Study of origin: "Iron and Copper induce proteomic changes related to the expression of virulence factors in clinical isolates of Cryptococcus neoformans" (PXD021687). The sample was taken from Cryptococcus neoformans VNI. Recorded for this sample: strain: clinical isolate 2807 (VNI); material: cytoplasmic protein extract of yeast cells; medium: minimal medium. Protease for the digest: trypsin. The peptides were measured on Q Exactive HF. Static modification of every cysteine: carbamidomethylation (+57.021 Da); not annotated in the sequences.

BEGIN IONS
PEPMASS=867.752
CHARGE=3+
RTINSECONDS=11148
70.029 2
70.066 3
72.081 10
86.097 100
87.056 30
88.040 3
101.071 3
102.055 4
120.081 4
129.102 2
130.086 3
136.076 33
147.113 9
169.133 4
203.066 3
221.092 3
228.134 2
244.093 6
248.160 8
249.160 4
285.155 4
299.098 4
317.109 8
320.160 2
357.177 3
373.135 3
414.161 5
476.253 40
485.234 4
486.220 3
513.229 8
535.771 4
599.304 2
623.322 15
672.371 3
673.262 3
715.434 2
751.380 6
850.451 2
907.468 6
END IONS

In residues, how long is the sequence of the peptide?
22 residues.

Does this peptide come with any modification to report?
No, none to report.

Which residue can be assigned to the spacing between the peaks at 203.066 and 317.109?
The residue matching the gap of 114.043 is asparagine (N), residue mass 114.043.

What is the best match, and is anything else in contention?
DSNPVCFLENELLYGVQFPMTK
ID confidence: 0.99
Next best: -

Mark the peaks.
y1+	147.113
y2+	248.160
y4+	476.253
y5+	623.322
y6+	751.380
y7+	850.451
y8+	907.468
y9++	535.771
b2+	203.066
b3+	317.109
b4+	414.161
b5+	513.229
b6+	673.262
y1-H2O+	129.102
y1-NH3+	130.086
b3-H2O+	299.098
a1+	88.040
a5+	485.234
int. YG	221.092
int. VQ	228.134
int. EN	244.093
int. GVQ	285.155
int. YGV	320.160
int. LEN	357.177
int. ENE	373.135
int. LENE	486.220
Imm-P	70.066
Imm-V	72.081
Imm-L/I	86.097
Imm-N	87.056
Imm-Q	101.071
Imm-E	102.055
Imm-F	120.081
Imm-Y	136.076

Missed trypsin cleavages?
No missed cleavages.

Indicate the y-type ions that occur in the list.
y1, y2, y4, y5, y6, y7, y8 and y9.

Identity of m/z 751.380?
The peak at m/z 751.380 belongs to y6+, i.e. the last 6 residues (QFPMTK), charge 1+.